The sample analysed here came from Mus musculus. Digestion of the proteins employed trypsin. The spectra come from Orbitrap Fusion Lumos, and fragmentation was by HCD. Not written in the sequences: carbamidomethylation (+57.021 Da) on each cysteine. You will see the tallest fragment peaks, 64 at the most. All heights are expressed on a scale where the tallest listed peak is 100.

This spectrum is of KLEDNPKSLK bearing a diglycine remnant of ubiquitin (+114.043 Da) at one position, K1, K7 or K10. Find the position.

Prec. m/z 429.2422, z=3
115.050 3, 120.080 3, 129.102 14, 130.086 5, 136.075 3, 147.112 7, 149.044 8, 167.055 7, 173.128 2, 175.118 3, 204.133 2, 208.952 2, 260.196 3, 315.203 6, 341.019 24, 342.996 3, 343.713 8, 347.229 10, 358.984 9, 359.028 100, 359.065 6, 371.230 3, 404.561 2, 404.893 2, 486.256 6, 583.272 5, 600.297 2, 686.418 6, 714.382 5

Looking at y1 at 147.112, y2 at 260.196 and y3 at 347.229, the match is with K7, not with K10. Take b3 at 371.230 and b4 at 486.256: this evidence fits K7 and not K1. It sits on K7: KLEDNPK[+114.0429]SLK.

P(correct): 99%
Peak identities: 129.102 -> y1-H2O, 130.086 -> y1-NH3, 147.112 -> y1, 260.196 -> y2, 343.713 -> y5^2, 347.229 -> y3, 371.230 -> b3, 486.256 -> b4, 583.272 -> b5-NH3, 600.297 -> b5, 686.418 -> y5